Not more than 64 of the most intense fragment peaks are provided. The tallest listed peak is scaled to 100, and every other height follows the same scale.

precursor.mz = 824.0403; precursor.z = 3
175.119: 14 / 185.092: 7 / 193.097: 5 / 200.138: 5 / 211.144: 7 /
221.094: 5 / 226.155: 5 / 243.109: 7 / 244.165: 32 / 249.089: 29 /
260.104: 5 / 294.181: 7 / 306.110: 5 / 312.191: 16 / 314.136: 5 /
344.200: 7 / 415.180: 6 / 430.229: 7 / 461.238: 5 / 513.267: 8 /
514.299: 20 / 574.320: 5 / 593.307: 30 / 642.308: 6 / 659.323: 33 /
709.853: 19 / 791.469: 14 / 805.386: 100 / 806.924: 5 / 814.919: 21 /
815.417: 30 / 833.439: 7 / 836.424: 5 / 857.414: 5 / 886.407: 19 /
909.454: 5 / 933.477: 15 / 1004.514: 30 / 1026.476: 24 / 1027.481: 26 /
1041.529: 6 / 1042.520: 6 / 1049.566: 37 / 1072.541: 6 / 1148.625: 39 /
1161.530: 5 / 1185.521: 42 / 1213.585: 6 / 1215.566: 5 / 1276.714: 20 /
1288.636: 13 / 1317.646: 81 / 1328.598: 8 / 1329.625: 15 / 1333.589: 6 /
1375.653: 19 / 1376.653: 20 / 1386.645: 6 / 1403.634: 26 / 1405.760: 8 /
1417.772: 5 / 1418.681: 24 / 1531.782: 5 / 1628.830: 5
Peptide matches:
  M[Oxidation]TGYEDEPITPTDAKPDMSSLR (almost certain, 99%)
Mods: oxidation on M1
Chemical formula: C103H164N26O40S2
Precursor mass error: -2.0 ppm
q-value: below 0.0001
From protein: Receptor protein-tyrosine kinase (MEDL_55070, A0A8S3UNZ7)
Neutral mass: 2469.099 Da
Stretches of unproven order: M1-T2, Y4-E7, P11-D13, P16-D17, M18-L21
Fragment assignments: 175.119 (y1+); 185.092 (b2-CH4SO+); 200.138 (internal AK); 211.144 (internal PI); 221.094 (a2+); 226.155 (internal KP); 249.089 (b2+); 294.181 (internal PIT-H2O); 306.110 (b3+); 312.191 (internal PIT); 314.136 (internal PTD); 415.180 (internal TPTD); 513.267 (internal PTDAK); 593.307 (y5+); 659.323 (y12++); 709.853 (y13++); 805.386 (y7+); 814.919 (y15++); 815.417 (y15++ iso1); 933.477 (y8+); 1004.514 (y9+); 1317.646 (y12+); 1418.681 (y13+); 1531.782 (y14+); 1628.830 (y15+)

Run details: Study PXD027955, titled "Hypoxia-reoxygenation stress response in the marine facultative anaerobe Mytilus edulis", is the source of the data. The biological source of the sample is Mytilus edulis. Recorded for this sample: material: digestive gland mitochondria; extract: phosphoprotein enrichment; treatment: hypoxia-reoxygenation (10 min anoxia, 15 min reoxygenation). Proteins were proteolysed with trypsin. Measurements were performed with Q Exactive as the instrument.